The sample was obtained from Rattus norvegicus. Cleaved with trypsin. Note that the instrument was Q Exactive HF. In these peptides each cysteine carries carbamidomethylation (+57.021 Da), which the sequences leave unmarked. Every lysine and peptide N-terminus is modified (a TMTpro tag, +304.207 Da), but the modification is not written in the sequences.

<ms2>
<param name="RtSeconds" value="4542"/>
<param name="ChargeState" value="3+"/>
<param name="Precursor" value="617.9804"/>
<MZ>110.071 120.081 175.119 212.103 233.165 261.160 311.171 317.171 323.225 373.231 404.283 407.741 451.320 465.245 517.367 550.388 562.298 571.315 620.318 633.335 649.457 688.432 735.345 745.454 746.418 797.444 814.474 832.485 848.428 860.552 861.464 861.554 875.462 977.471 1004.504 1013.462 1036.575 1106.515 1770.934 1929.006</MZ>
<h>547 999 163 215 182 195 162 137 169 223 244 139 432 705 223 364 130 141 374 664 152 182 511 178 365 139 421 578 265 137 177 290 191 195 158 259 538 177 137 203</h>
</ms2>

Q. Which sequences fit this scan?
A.
* CPALEELDLTACR - 0.99

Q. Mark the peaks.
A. y(1) 175.12; b(1) 465.25; b(2) 562.30; y(5) 620.32; b(3) 633.34; y(6) 735.35; b(4) 746.42; y(7) 848.43; b(5) 875.46; y(8) 977.47; b(6) 1004.50; y(9) 1106.52